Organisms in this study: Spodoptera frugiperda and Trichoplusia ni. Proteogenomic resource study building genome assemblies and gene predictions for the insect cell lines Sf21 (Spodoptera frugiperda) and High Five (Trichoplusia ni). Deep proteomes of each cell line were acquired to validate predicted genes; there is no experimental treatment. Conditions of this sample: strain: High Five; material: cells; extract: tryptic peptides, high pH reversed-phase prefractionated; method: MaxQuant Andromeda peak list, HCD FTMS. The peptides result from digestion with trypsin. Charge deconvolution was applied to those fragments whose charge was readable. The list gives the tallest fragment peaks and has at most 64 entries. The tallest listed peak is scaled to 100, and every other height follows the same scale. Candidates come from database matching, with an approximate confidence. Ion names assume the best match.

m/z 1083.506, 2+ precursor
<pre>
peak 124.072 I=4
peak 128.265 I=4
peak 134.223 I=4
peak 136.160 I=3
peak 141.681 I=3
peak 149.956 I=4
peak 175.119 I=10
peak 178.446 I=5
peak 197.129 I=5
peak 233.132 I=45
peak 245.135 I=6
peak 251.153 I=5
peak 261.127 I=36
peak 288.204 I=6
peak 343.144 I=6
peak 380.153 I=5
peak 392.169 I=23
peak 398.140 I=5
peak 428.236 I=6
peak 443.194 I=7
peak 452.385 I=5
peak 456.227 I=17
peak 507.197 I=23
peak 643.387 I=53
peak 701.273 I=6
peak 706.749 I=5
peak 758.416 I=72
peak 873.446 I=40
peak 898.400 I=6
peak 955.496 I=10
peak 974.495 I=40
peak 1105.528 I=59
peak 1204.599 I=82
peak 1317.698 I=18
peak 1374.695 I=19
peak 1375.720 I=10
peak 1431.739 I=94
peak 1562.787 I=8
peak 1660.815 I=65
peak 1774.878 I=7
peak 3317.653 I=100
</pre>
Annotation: y_1 = 175.119; y_2 = 288.204; y_6 = 643.387; y_7 = 758.416; y_8 = 873.446; y_9 = 974.495; y_10 = 1105.528; y_11 = 1204.599; y_12 = 1317.698; y_13 = 1374.695; y_14 = 1431.739; y_15 = 1562.787; y_17 = 1774.878; b_2 = 261.127; b_3 = 392.169; b_4 = 507.197; b_2-64 = 197.129; b_4-64 = 443.194; a_2 = 233.132; int. LM = 245.135; int. PMGG = 343.144; int. PMGGI = 456.227
First choice: M[Oxidation]LMDPMGGIVMTN[Deamidated]DGNAILR
ID confidence: 0.70
Lower-ranked matches: MLM[Oxidation]DPMGGIVMTN[Deamidated]DGNAILR (prob. 0.25)
The doubt is over which residue is modified.
Measured neutral mass: 2164.997 Da